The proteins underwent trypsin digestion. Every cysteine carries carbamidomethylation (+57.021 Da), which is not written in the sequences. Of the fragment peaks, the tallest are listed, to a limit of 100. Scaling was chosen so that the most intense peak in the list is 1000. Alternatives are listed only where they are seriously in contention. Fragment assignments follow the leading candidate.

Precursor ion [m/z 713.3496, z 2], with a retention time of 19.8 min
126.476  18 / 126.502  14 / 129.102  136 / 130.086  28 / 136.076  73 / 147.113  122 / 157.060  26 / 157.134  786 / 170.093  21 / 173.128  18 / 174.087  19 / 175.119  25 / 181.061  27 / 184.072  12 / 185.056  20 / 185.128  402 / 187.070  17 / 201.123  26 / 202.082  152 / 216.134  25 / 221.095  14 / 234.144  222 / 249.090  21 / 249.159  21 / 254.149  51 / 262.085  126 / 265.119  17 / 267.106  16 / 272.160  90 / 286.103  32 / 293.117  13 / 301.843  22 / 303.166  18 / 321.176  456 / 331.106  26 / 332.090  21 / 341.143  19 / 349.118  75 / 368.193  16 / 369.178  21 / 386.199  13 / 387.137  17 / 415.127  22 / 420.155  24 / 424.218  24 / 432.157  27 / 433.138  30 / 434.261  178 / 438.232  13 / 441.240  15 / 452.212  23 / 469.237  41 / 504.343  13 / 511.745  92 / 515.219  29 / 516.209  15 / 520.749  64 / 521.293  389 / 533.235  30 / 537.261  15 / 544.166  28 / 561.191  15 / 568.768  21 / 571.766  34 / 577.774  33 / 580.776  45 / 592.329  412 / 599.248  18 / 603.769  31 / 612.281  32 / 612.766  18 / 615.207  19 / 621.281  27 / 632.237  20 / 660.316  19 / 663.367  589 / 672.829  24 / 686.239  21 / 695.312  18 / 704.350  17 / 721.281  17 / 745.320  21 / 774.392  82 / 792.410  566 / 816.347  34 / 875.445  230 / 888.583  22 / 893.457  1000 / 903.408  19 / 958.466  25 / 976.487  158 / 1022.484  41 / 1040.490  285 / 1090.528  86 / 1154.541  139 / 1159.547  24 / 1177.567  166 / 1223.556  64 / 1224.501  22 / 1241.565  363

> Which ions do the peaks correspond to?
y1+ +K = 147.113 | y2+ +S = 234.144 | y3+ +S = 321.176 | y4+ +L = 434.261 | y5+ +S = 521.293 | y6+ +A = 592.329 | y7+ +A = 663.367 | y8+ +E = 792.410 | y9+ +T = 893.457 | y10+ +M(+15.99) = 1040.490 | y10++ = 520.749 | y11+ +N = 1154.541 | y11++ = 577.774 | y12+ +S = 1241.565 | y12++ = 621.281 | b2+ +AL = 185.128 | b3+ +S = 272.160 | b4+ +N = 386.199 | b5+ +M(+15.99) = 533.235 | y1-H2O+ = 129.102 | y1-NH3+ = 130.086 | y2-H2O+ = 216.134 | y3-H2O+ = 303.166 | y8-H2O+ = 774.392 | y9-H2O+ = 875.445 | y9-H2O++ = 438.232 | y10-H2O+ = 1022.484 | y10-H2O++ = 511.745 | y11-H2O++ = 568.768 | y12-CH4SO+ = 1177.567 | y12-H2O+ = 1223.556 | y12-H2O++ = 612.281 | b3-H2O+ = 254.149 | b4-H2O+ = 368.193 | b4-NH3+ = 369.178 | b5-CH4SO+ = 469.237 | b5-NH3+ = 516.209 | b7-H2O+ = 745.320 | a2+ = 157.134 | p-H2O++ = 704.350 | int(LS-CO) = 173.128 | int(SN-CO) = 174.087 | int(SN-H2O) = 184.072 | int(LS) = 201.123 | int(SN) = 202.082 | int(M(+15.99)T-CO) = 221.095 | int(M(+15.99)T) = 249.090 | int(NM(+15.99)) = 262.085 | int(SNM(+15.99)-H2O) = 331.106 | int(SNM(+15.99)) = 349.118

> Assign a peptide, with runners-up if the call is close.
* ALSNM(+15.99)TEAASLSSK, high

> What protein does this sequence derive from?
Armadillo repeat-containing protein 8 (SMACR_02425, A0A8S8ZQN9), residues 140 to 153.

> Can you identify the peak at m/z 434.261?
m/z 434.261 is identified as y4+, representing the last 4 residues (LSSK), charge 1+.

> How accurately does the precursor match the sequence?
The theoretical m/z is 713.3481, which gives an error of +2.1 ppm.

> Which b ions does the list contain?
b2, b3, b4 and b5.